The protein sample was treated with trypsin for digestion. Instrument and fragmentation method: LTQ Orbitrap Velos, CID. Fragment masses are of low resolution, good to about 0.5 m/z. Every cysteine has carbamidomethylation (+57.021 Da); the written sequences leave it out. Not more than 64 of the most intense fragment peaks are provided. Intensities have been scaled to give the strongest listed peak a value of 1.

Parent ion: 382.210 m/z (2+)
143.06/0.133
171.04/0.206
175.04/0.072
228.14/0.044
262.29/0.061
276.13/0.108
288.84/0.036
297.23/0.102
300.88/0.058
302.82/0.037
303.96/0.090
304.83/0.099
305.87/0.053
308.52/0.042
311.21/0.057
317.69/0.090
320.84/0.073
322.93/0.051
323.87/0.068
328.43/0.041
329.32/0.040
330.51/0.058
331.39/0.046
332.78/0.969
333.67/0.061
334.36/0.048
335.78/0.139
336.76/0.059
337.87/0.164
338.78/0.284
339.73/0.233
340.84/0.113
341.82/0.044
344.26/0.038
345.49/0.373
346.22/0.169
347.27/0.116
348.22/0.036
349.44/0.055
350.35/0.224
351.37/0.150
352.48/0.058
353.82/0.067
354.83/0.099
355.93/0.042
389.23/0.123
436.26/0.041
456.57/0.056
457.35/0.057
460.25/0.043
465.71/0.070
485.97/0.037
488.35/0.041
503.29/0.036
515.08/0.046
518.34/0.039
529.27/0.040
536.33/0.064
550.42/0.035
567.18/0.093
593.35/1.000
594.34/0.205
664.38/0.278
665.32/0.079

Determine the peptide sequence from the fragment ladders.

The precursor's neutral mass is 762.405 Da, given m/z 382.210 and charge 2+.

y series, read from the C-terminus, beginning at water plus a proton (19.018):
y1 175.04: +156.02 = R
y2 276.13: +101.09 = T
y3 389.23: +113.10 = L/I
y4 536.33: +147.10 = possibly F, or M(+15.99)
y5 593.35: +57.02 = G
y6 664.38: +71.03 = A
Last y ion to whole peptide (MH+): 99.03 = V

From the N-terminus, the b series, with one proton (1.007) as its origin:
b2 171.04: +170.03 = a gap consistent with A + V, or G + L/I
b3 228.14: +57.10 = G
b5 488.35: +260.21 = a gap consistent with E + M, or F + L/I, or L/I + M(+15.99), or P + Y
From the final b ion to the full peptide (MH+, water subtracted): 257.05 = a gap consistent with A + W, or C(+57.02) + P, or E + K/Q, or R + T

So far the sequence reads VAG[147.10 Da]LTR, with masses in place of the unread parts. L = Leu or Ile.

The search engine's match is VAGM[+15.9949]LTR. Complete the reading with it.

147.10: M[+15.9949], 147.035 by calculation
The peptide's calculated mass is 762.406 Da.

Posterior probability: 0.99
Fragment ions: a2 143.06 | b2 171.04 | y1 175.04 | b3 228.14 | y2 276.13 | y5++ 297.23 | y6++ 332.78 | y3 389.23 | a5 460.25 | b5 488.35 | y4-H2O 518.34 | y4 536.33 | y5 593.35 | y5 iso1 594.34 | y6 664.38 | y6 iso1 665.32